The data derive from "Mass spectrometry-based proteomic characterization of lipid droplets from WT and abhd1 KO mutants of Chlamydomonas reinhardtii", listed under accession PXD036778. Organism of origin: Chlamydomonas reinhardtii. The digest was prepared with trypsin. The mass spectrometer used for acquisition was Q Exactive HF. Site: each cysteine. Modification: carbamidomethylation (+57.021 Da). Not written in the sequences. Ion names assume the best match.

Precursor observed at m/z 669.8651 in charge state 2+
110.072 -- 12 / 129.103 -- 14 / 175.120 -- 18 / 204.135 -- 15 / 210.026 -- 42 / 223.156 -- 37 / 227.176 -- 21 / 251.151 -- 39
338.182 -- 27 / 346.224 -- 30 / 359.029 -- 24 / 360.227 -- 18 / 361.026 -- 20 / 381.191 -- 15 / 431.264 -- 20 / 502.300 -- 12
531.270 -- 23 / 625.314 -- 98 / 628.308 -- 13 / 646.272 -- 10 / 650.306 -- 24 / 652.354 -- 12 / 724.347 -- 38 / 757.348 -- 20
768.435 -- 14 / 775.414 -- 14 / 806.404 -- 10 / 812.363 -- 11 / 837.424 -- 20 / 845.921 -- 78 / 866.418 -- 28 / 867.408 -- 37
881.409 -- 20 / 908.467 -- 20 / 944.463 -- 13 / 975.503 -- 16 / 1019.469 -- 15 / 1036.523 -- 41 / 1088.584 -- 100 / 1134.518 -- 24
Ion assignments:
immonium H	110.07
y1-H2O	129.10
y2	204.14
a2	223.16
internal LL	227.18
b2	251.15
b3-H2O	346.22
y4	360.23
y5	431.26
y6	502.30
b6	724.35
y8	775.41
b7	837.42
b8	908.47
y10	975.50
b10	1036.52
y11	1088.58
Best hit: HLLEACLAAGVGK [0.99]
Precursor error: +2.3 ppm
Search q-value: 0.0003
Protein: 3-beta hydroxysteroid dehydrogenase/isomerase domain-containing protein (CHLRE_12g518650v5, A8J664)
Protein's organism: Chlamydomonas reinhardtii
Order taken from the database: H1-L2, E4-A5, G12-K13